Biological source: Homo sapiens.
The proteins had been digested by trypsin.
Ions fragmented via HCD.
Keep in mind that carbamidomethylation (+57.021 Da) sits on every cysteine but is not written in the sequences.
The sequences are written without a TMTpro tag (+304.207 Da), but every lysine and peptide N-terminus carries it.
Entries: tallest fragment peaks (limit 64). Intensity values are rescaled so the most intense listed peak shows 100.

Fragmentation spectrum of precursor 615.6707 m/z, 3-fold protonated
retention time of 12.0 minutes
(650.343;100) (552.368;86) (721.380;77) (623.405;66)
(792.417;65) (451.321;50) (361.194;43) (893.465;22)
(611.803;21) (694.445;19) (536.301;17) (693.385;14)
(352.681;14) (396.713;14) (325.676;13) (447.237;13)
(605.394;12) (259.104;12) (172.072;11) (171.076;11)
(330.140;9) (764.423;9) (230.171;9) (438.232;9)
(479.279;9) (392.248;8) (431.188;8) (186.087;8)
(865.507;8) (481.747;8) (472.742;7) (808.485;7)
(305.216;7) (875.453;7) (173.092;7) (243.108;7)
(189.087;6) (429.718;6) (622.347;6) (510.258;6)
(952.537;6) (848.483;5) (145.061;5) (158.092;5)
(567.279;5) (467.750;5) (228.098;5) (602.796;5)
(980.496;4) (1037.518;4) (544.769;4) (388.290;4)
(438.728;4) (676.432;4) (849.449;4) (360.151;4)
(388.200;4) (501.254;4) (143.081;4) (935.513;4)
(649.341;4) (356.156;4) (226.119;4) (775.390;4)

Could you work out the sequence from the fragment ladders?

Since the precursor at m/z 615.6707 has charge 3+, its neutral mass is 1843.990 Da.

y-ion ladder, read starting at the C-terminus, from H2O plus a proton (19.018):
y1 451.321: +432.303 = K(+304.21)
y2 552.368: +101.047 = T
y3 623.405: +71.037 = A
y4 694.445: +71.040 = A
y5 808.485: +114.040 = N
y6 865.507: +57.022 = G
y7 952.537: +87.030 = S
Remaining mass between the last y ion and MH+: 892.46 = a gap, left open

b ions read from the N-terminal end; the starting point is a proton (1.007):
b1 392.248: +391.241 = S with the terminal +304.21
b2 479.279: +87.031 = S
b3 536.301: +57.022 = G
b4 650.343: +114.042 = N
b5 721.380: +71.037 = A
b6 792.417: +71.037 = A
b7 893.465: +101.048 = T
b8 980.496: +87.031 = S
b9 1037.518: +57.022 = G

Calculated mass 1843.988 Da; matched peptide SSGNAATSGNAATK.

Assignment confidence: 0.99
Ion assignments: 451.321 = y1; 552.368 = y2; 623.405 = y3; 694.445 = y4; 808.485 = y5; 865.507 = y6; 952.537 = y7; 392.248 = b1; 479.279 = b2; 536.301 = b3; 650.343 = b4; 721.380 = b5; 792.417 = b6; 893.465 = b7; 980.496 = b8; 1037.518 = b9; 605.394 = y3-H2O; 676.432 = y4-H2O; 848.483 = y6-NH3; 935.513 = y7-NH3; 775.390 = b6-NH3; 875.453 = b7-H2O; 622.347 = a4; 693.385 = a5; 764.423 = a6; 143.081 = int(AA); 145.061 = int(SG); 158.092 = int(NA-CO); 171.076 = int(TS-H2O); 172.072 = int(GN); 173.092 = int(AT); 186.087 = int(NA); 189.087 = int(TS); 243.108 = int(GNA); 259.104 = int(SGN); 330.140 = int(SGNA); 360.151 = int(TSGN); 305.216 = intact tag